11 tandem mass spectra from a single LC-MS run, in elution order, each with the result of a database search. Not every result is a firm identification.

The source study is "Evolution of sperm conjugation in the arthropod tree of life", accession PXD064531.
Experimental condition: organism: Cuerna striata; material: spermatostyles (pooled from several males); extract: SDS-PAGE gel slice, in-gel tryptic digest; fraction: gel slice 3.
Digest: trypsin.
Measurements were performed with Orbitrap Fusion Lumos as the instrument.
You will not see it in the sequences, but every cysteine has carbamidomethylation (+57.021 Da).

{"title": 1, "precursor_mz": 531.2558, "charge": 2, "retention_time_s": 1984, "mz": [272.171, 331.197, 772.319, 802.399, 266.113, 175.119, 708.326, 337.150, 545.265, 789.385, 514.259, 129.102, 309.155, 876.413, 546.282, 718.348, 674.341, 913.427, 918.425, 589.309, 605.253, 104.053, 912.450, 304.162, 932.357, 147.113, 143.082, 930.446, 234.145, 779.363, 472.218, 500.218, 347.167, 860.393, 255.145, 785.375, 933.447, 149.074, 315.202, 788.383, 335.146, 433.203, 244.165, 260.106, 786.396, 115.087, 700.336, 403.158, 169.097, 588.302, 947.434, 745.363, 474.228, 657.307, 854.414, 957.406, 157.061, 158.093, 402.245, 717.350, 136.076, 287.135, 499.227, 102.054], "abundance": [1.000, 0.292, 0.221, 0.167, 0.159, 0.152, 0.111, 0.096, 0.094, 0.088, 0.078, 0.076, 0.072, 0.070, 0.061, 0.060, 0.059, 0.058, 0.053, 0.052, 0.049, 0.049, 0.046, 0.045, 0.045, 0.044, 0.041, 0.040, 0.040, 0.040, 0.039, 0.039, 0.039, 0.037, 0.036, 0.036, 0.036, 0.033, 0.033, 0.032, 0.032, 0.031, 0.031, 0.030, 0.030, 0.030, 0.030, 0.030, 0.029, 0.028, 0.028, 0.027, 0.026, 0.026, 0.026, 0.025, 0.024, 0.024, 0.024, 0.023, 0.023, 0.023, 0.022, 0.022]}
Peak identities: 136.076 (imm(Y)); 158.093 (a2); 169.097 (internal PA); 175.119 (y1); 255.145 (a3); 266.113 (b3-NH3); 272.171 (y2); 337.150 (b4-NH3); 474.228 (y4); 499.227 (b5-H2O); 500.218 (b5-NH3); 545.265 (y5); 605.253 (internal PAYASD); 708.326 (y6); 772.319 (b8-H2O); 779.363 (y7); 876.413 (y8); 933.447 (y9)
Possible identities:
#1 QGPAYASDPR: confident
Error: +3.1 ppm
Looks chimeric with: MQQQLEER, 2+, precursor 531.25. Ions: 260.106 (b2); 304.162 (y2); 433.203 (y3); 546.282 (y4); 674.341 (y5); 802.399 (y6)

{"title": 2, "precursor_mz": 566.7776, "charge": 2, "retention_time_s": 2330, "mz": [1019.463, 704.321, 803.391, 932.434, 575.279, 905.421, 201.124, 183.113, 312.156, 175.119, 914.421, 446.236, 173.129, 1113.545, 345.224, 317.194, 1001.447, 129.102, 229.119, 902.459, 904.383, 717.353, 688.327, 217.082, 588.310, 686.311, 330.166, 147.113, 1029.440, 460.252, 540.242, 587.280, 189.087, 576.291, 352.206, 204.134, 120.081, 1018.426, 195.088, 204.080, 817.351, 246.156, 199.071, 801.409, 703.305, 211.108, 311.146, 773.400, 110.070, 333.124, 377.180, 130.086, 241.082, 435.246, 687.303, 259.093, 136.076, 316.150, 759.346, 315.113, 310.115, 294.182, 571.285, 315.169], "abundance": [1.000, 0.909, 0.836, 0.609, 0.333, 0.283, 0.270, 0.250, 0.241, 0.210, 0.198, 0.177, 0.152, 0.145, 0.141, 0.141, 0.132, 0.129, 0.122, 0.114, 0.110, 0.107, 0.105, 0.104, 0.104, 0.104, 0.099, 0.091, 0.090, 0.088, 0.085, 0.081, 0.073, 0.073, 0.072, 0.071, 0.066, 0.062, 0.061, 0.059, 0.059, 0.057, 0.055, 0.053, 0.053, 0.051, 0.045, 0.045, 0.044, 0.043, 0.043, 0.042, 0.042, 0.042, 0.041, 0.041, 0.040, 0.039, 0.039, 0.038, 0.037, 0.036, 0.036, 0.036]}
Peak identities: 173.129 (a2); 175.119 (y1); 183.113 (b2-H2O); 189.087 (internal SE-CO); 199.071 (internal SE-H2O); 201.124 (b2); 211.108 (internal EV-H2O); 217.082 (internal SE); 229.119 (internal EV); 241.082 (internal EE-H2O); 246.156 (y2); 259.093 (internal EE); 312.156 (b3-H2O); 316.150 (internal SEV); 317.194 (y3); 330.166 (b3); 446.236 (y4); 575.279 (y5); 686.311 (y6-H2O); 704.321 (y6); 803.391 (y7); 914.421 (y8-H2O); 932.434 (y8); 1001.447 (y9-H2O); 1019.463 (y9)
Possible identities:
#1 LSEVEEEAAR: confident
Error: -0.1 ppm

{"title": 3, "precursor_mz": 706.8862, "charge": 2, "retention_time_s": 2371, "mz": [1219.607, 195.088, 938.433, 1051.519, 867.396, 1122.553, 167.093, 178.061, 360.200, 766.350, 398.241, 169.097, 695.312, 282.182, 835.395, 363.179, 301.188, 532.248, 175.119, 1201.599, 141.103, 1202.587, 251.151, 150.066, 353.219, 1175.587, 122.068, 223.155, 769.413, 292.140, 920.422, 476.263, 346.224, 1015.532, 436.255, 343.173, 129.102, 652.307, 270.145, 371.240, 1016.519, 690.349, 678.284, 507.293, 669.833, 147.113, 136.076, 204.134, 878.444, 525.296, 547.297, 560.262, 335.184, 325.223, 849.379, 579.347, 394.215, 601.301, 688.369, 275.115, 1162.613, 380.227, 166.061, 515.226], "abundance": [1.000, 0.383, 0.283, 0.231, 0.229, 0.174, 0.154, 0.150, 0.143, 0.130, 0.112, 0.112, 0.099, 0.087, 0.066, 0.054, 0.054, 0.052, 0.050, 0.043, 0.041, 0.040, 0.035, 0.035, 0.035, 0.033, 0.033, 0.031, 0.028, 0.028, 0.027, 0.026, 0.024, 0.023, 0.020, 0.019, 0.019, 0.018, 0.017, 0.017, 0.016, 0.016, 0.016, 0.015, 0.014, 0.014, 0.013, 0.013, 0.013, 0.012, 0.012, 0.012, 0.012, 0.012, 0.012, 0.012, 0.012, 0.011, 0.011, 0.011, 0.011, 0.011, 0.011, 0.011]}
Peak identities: 129.102 (y1-H2O); 147.113 (y1); 204.134 (y2); 223.155 (a2); 251.151 (b2); 301.188 (y3); 346.224 (b3-H2O); 380.227 (y4-H2O); 394.215 (b7^2); 398.241 (y4); 769.413 (b7-H2O); 1015.532 (b9); 1162.613 (y11)
Possible identities:
#1 HLLHQGTVEPPGK: fairly confident
Error: +0.5 ppm

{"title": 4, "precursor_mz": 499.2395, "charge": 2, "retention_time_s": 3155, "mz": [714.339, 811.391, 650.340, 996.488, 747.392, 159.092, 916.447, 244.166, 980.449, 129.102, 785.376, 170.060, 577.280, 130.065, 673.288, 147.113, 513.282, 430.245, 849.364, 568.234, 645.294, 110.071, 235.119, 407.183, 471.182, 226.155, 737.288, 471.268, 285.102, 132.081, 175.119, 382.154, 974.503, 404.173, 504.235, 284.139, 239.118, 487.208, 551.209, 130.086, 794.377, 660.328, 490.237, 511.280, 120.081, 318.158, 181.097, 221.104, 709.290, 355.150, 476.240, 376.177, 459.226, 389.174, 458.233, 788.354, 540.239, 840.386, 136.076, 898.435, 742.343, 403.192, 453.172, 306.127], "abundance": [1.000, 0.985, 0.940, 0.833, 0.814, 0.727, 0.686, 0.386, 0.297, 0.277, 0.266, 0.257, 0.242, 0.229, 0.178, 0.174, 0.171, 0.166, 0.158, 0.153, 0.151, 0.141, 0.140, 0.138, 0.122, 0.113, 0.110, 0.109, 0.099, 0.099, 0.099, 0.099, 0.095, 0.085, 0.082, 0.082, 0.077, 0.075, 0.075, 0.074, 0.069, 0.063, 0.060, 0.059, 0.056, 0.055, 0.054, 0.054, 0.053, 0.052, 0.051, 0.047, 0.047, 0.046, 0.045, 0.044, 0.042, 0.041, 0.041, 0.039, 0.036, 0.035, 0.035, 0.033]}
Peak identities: 110.071 (imm(H)); 129.102 (y1-H2O); 130.086 (y1-NH3); 147.113 (y1); 159.092 (imm(W)); 226.155 (y2-H2O); 244.166 (y2); 284.139 (b2); 382.154 (internal PHM[Oxidation]); 403.192 (b3-H2O); 430.245 (y3); 471.182 (internal HM[Oxidation]W); 490.237 (parent-H2O^2); 504.235 (b4-CH4SO); 513.282 (y4-CH4SO); 540.239 (a4); 568.234 (b4); 577.280 (y4); 650.340 (y5-CH4SO); 714.339 (y5); 747.392 (y6-CH4SO); 811.391 (y6)
Possible identities:
#1 WPHM[Oxidation]WPK: confident
Error: +0.5 ppm | Protein: Glutamine synthetase (g.12758, A0A1B6FKB6) | Position in protein: 176-182

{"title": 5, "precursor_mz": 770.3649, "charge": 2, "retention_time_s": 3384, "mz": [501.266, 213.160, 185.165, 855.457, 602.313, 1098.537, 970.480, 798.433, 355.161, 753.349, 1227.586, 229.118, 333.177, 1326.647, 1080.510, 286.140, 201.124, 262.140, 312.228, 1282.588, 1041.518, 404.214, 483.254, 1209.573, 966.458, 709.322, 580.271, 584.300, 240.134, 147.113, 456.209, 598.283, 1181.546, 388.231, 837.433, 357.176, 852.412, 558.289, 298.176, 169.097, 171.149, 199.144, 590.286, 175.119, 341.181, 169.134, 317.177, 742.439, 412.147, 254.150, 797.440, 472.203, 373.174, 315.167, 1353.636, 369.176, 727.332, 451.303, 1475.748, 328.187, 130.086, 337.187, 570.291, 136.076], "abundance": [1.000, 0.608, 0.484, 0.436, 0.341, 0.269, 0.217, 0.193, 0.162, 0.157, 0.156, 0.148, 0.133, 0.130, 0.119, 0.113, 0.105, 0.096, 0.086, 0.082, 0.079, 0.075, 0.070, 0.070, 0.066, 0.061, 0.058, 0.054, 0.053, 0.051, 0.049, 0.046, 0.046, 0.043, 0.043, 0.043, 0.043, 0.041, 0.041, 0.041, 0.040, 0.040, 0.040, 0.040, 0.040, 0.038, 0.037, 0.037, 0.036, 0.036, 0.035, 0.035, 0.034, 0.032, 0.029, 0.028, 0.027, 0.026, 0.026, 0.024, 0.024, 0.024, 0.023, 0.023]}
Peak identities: 136.076 (imm(Y)); 175.119 (y1); 388.231 (y3); 590.286 (y5); 753.349 (y6); 852.412 (y7); 966.458 (y8); 1080.510 (y9); 1181.546 (y10); 1282.588 (y11); 1353.636 (y12)
Possible identities:
#1 WATTNNVYSDNVR: fairly confident
Error: +2.5 ppm
Looks chimeric with: IVVEGANGPVTPAADK, 2+, precursor 769.41. Ions: 147.113 (y1); 213.160 (b2); 262.140 (y2); 312.228 (b3); 333.177 (y3); 404.214 (y4); 501.266 (y5); 602.313 (y6); 798.433 (y8); 855.457 (y9)

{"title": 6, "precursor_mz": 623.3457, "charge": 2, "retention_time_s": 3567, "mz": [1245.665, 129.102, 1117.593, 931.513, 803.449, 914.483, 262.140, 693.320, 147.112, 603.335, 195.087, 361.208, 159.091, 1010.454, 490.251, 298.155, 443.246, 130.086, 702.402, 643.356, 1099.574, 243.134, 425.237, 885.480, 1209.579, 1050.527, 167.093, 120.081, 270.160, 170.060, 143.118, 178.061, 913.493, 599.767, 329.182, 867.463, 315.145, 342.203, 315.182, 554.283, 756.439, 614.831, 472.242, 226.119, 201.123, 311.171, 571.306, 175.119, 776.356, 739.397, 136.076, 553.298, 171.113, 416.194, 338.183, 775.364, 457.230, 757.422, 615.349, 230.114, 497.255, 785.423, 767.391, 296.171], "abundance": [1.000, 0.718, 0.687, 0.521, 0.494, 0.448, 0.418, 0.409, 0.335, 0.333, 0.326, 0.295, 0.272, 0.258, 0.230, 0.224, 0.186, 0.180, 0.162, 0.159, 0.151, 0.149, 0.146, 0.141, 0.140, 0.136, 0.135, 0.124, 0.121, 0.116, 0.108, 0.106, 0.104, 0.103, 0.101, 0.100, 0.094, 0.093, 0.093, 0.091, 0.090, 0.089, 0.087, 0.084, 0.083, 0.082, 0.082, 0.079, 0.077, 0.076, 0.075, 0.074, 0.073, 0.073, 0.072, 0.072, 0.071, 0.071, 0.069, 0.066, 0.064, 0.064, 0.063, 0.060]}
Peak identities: 129.102 (y1-H2O); 130.086 (y1-NH3); 147.112 (y1); 159.091 (imm(W)); 201.123 (internal TV); 230.114 (internal QT); 243.134 (internal LE); 262.140 (y2); 298.155 (b2-NH3); 311.171 (internal QTV-H2O); 315.145 (internal WQ); 315.182 (b2); 329.182 (internal QTV); 342.203 (internal VLE); 361.208 (y3); 416.194 (internal WQT); 425.237 (b3-H2O); 443.246 (b3); 457.230 (internal LEVD); 472.242 (y4-H2O); 490.251 (y4); 603.335 (y5); 614.831 (parent-NH3^2); 643.356 (b5); 702.402 (y6); 756.439 (b6); 803.449 (y7); 867.463 (b7-H2O); 885.480 (b7); 913.493 (y8-H2O); 914.483 (y8-NH3); 931.513 (y8); 1099.574 (b9); 1117.593 (y9)
Possible identities:
#1 KWQTVLEVDK: confident
Error: +0.3 ppm | Protein: DUF4776 domain-containing protein (g.28630, A0A1B6FYN2) | Position in protein: 549-558

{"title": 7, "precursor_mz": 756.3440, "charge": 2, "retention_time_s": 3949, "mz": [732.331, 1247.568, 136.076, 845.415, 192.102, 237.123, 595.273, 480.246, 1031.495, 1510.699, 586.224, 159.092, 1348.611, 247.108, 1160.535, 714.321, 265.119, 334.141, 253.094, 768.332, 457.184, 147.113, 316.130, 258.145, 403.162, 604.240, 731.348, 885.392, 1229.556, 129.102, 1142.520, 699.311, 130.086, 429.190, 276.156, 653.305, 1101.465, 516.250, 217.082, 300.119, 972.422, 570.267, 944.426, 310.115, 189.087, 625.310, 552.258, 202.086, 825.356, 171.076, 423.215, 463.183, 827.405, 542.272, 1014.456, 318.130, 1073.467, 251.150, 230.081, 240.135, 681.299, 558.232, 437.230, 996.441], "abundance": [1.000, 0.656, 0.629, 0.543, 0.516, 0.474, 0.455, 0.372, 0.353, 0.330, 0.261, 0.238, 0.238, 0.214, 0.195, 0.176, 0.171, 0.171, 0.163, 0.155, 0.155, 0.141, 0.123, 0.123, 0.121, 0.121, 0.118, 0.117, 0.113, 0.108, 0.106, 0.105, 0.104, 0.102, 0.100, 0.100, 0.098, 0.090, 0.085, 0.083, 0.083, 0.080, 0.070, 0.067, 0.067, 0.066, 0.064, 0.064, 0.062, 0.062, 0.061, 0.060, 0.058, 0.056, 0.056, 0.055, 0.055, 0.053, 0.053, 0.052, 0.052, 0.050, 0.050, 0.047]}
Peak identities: 129.102 (y1-H2O); 130.086 (y1-NH3); 136.076 (imm(Y)); 147.113 (y1); 159.092 (imm(W)); 171.076 (internal TS-H2O); 189.087 (internal TS); 217.082 (internal SE); 237.123 (a2); 247.108 (b2-H2O); 251.150 (internal LH); 253.094 (internal HD); 258.145 (y2-H2O); 265.119 (b2); 276.156 (y2); 300.119 (internal TSE-H2O); 310.115 (internal HDG); 316.130 (internal EW); 318.130 (internal TSE); 334.141 (b3-H2O); 403.162 (internal SEW); 423.215 (y7^2); 437.230 (internal WLH); 457.184 (internal HDGF); 463.183 (b4-H2O); 480.246 (y4); 516.250 (y8^2); 552.258 (internal WLHD); 595.273 (y5); 714.321 (y6-H2O); 732.331 (y6); 827.405 (y7-H2O); 845.415 (y7); 1031.495 (y8); 1142.520 (y9-H2O); 1160.535 (y9); 1229.556 (y10-H2O); 1247.568 (y10); 1348.611 (y11)
Possible identities:
#1 YTSEWLHDGFEK: confident
Error: +0.4 ppm

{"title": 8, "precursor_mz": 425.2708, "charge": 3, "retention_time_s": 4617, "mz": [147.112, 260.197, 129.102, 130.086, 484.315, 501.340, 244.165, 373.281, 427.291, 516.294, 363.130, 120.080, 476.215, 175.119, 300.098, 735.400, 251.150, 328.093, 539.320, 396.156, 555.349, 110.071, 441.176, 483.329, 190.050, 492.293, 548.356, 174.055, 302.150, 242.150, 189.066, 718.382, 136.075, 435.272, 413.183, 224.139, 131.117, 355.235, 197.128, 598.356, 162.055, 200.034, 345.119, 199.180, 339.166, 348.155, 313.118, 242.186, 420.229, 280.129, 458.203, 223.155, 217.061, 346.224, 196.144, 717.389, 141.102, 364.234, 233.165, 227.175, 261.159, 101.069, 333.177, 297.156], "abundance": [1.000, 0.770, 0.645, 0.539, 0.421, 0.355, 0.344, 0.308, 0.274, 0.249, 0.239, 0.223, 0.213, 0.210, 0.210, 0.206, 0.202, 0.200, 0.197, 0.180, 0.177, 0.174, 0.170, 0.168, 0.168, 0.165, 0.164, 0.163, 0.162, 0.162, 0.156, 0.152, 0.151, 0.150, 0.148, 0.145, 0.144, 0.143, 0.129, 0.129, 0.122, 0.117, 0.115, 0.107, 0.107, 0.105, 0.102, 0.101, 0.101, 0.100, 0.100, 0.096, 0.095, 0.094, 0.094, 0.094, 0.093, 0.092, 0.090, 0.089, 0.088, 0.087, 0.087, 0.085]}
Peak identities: 101.069 (imm(Q)); 110.071 (imm(H)); 129.102 (y1-H2O); 130.086 (y1-NH3); 147.112 (y1); 223.155 (a2); 244.165 (y2); 251.150 (b2); 346.224 (b3-H2O); 355.235 (internal LIQ); 364.234 (b3); 492.293 (b4); 555.349 (b11-H2O^2)
Possible identities:
#1 HLIQLGVGVIPK: fairly confident
Error: -1.0 ppm | Protein: NADP-dependent oxidoreductase domain-containing protein (g.23600, A0A1B6G942) | Position in protein: 41-52

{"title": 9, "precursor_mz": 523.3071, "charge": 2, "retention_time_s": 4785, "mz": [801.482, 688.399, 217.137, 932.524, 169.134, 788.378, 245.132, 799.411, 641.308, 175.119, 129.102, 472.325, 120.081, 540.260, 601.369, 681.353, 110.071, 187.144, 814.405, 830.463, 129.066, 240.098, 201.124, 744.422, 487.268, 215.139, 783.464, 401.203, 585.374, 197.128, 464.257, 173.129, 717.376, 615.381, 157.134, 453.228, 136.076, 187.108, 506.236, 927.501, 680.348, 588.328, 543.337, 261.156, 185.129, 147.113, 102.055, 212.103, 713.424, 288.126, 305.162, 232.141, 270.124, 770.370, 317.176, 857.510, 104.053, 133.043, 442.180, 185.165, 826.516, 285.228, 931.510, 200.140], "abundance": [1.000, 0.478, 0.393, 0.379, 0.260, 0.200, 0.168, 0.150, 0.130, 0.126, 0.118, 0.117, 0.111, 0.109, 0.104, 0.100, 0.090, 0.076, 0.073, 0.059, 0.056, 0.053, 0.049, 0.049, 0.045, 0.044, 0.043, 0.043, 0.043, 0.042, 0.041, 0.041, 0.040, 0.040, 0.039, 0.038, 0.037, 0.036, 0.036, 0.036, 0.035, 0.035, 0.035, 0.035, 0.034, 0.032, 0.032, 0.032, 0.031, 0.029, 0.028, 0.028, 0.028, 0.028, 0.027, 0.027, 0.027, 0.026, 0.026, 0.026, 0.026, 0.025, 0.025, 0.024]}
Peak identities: 102.055 (imm(E)); 104.053 (imm(M)); 157.134 (internal AI-CO); 173.129 (internal LS-CO); 175.119 (y1); 185.129 (internal AI); 201.124 (internal LS); 217.137 (a2); 245.132 (b2); 401.203 (internal LSEA); 472.325 (y4); 601.369 (y5); 688.399 (y6); 801.482 (y7); 932.524 (y8)
Possible identities:
#1 IMLSEAILR: confident
Error: -0.5 ppm | Protein: Cytidyltransferase-like domain-containing protein (g.19888, A0A1B6GVX8) | Position in protein: 172-180

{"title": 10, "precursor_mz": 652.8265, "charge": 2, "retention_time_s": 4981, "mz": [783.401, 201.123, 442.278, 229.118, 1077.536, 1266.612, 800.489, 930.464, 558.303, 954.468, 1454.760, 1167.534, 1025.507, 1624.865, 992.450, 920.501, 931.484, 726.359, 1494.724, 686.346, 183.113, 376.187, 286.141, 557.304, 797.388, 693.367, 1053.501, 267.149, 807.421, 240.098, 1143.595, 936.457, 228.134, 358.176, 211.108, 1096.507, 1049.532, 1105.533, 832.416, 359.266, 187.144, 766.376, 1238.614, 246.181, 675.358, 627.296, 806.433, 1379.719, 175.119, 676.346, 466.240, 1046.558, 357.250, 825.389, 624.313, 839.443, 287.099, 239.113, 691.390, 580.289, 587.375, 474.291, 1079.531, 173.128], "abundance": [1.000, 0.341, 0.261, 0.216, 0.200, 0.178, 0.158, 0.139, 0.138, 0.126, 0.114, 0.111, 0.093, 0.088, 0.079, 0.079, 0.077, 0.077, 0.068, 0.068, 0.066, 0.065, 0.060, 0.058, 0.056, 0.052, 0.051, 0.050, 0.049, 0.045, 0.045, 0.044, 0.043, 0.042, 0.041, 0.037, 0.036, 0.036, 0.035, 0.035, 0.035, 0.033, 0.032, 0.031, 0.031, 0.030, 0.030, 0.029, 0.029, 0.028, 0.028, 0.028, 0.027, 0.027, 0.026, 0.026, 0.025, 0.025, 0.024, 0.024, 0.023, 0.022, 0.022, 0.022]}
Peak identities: 173.128 (a2); 183.113 (b2-H2O); 201.123 (b2); 558.303 (y4)
Possible identities:
#1 VTICSWPWQK: tentative

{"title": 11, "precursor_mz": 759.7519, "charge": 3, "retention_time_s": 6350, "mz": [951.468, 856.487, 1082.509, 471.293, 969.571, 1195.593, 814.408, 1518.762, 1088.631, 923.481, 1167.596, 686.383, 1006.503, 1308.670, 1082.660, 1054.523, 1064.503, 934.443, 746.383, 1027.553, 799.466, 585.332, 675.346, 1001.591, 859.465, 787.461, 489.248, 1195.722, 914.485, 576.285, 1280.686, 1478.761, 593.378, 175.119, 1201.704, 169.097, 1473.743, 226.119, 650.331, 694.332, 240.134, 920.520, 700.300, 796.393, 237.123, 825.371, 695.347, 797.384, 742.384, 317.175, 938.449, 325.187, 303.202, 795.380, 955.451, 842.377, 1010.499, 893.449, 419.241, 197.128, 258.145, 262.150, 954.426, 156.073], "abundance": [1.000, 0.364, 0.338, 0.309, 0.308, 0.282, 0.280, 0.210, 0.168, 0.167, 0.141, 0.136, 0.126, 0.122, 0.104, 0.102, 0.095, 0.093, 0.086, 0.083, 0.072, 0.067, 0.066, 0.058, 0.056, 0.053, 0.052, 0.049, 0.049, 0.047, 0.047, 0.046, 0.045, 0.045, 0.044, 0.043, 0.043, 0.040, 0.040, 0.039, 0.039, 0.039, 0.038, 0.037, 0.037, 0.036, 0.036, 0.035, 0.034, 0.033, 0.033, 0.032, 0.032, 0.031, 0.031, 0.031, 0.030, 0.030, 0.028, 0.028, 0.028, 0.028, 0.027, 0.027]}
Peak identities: 169.097 (internal PA); 226.119 (internal PAG); 240.134 (b2-H2O); 258.145 (b2); 303.202 (y3); 325.187 (internal PAGV); 471.293 (y5); 585.332 (y6); 686.383 (y7); 796.393 (b7-H2O); 797.384 (b7-NH3); 799.466 (y8); 814.408 (b7); 856.487 (y9); 934.443 (b8-NH3); 951.468 (b8); 969.571 (y10); 1064.503 (b9-H2O); 1082.509 (b9); 1082.660 (y11); 1167.596 (a10); 1195.593 (b10); 1280.686 (a11); 1308.670 (b11)
Possible identities:
#1 KEGWLAEHMLILGITNPAGVK: confident
Error: -0.5 ppm